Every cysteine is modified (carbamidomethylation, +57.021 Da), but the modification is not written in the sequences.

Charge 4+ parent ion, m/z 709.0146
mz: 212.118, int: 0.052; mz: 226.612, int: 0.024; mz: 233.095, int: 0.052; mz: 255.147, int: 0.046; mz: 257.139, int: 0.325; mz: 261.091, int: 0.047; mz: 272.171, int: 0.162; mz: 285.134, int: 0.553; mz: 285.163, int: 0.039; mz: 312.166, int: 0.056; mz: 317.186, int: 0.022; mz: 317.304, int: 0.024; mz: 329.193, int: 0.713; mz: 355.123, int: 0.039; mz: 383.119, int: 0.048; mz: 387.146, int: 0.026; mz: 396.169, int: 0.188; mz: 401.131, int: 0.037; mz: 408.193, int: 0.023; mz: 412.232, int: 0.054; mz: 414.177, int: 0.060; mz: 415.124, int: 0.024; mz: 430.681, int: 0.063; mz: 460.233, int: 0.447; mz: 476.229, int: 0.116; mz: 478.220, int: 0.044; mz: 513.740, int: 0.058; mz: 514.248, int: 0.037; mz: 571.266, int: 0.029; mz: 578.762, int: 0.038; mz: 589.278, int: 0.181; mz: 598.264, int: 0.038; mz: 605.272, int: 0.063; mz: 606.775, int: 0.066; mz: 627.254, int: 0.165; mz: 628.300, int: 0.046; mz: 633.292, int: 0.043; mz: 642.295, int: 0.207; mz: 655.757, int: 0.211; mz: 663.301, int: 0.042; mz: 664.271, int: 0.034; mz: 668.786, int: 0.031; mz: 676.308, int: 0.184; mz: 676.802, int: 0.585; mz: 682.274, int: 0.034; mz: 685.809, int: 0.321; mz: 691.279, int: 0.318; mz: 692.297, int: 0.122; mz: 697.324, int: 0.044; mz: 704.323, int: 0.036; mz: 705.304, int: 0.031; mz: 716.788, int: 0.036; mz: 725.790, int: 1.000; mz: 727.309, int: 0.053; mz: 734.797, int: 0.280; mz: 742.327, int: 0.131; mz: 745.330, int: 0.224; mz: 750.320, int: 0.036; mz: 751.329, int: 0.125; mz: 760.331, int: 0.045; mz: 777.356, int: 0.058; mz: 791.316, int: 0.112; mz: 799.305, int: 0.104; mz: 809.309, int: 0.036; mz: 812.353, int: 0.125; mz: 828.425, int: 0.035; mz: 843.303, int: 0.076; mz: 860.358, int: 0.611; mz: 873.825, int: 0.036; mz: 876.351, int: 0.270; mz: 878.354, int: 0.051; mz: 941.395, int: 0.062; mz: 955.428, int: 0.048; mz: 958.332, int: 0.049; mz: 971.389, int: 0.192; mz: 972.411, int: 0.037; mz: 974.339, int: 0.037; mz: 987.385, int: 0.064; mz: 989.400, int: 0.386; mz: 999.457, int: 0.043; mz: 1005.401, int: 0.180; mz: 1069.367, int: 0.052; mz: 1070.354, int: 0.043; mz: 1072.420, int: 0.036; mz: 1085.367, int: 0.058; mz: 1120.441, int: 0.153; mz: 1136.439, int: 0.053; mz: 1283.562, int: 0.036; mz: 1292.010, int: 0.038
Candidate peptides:
1. HFESTGRAS[+79.9663]AEGASM[+15.9949]MEDS[+79.9663]SEMGPR	about even
2. HFES[+79.9663]TGRASAEGASM[+15.9949]MEDS[+79.9663]SEMGPR	less likely
3. HFEST[+79.9663]GRASAEGASM[+15.9949]MEDS[+79.9663]SEMGPR	less likely
Observed mass: 2832.029 Da
Assigned peaks, taking the likeliest candidate: 233.10 (internal-ME-CO), 255.15 (y2-NH3), 257.14 (a2), 261.09 (internal-ME), 272.17 (y2), 285.13 (b2), 285.16 (internal-GRA), 312.17 (y3-NH3), 329.19 (y3), 396.17 (b3-H2O), 408.19 (b7²⁺), 414.18 (b3), 430.68 (y8-H3PO4²⁺), 460.23 (y4), 478.22 (b9-H3PO4²⁺), 513.74 (b10-H3PO4²⁺), 514.25 (b10-H3PO4²⁺ iso1), 571.27 (y5-H2O), 589.28 (y5), 606.78 (b12-H3PO4²⁺), 627.25 (b11²⁺), 642.30 (b13-H3PO4²⁺), 655.76 (b12²⁺), 676.31 (y6), 682.27 (b13-H2O²⁺), 685.81 (b14-H3PO4²⁺), 691.28 (b13²⁺), 725.79 (b14-H2O²⁺), 734.80 (b14²⁺), 745.33 (y7-H3PO4), 799.31 (b15-H2O²⁺), 843.30 (y7), 860.36 (y8-H3PO4), 873.83 (b16²⁺), 955.43 (b9-H3PO4), 958.33 (y8), 989.40 (y9-H3PO4), 1069.37 (y9-H2O), 1070.35 (y9-NH3), 1120.44 (y10-H3PO4), 1283.56 (b13-H3PO4)

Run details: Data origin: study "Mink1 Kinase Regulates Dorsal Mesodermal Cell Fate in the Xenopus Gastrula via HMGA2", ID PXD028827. The sample derives from Xenopus tropicalis. Conditions of this sample: material: whole embryo lysate, soluble fraction; genotype: wild type; treatment: uninjected control; time: stage 11.5. The peptides were measured on LTQ Orbitrap Elite.